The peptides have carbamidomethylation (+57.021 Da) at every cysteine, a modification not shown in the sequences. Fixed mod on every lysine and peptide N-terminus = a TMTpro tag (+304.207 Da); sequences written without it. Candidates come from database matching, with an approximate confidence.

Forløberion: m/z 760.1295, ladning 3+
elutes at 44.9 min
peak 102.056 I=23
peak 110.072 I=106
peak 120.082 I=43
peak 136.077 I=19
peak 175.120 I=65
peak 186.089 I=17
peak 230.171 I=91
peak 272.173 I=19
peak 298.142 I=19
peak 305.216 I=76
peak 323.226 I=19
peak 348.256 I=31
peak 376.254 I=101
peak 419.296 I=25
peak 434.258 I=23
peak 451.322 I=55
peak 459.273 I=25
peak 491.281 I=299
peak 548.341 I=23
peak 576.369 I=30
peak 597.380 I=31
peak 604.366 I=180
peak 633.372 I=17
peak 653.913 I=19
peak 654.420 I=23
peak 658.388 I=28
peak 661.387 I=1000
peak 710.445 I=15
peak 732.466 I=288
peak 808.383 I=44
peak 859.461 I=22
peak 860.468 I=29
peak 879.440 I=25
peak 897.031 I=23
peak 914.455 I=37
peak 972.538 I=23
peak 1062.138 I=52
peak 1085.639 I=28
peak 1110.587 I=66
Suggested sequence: EKEVVLLVATEGQVR
How sure: fairly high
Modified residues: only the fixed ones
Explained intensity: 13%
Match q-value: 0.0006
Source protein: Aggrecan core protein (Acan, Q61282)
Position in protein: 81-95
Species: Mus musculus
Observed mass: 2277.367 Da
Residues whose order the peaks leave open: K2-V5, V8-E11, G12-V14
Peak identities:
175.120 y1
459.273 y4
859.461 y8
972.538 y9
1085.639 y10
434.258 b1
597.380 b5++
653.913 b6++
710.445 b7++
633.372 y12-H2O++
102.056 Imm-E
305.216 tag ion
654.420 b6++ 13C

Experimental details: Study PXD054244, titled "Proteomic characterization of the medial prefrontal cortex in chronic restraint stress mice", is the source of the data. Sample source (organism): Mus musculus. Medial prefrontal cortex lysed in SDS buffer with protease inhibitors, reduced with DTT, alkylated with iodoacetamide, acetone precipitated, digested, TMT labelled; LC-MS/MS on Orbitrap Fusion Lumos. Sample conditions: material: medial prefrontal cortex. The peptides come from proteins digested with trypsin. MS used: Orbitrap Fusion Lumos.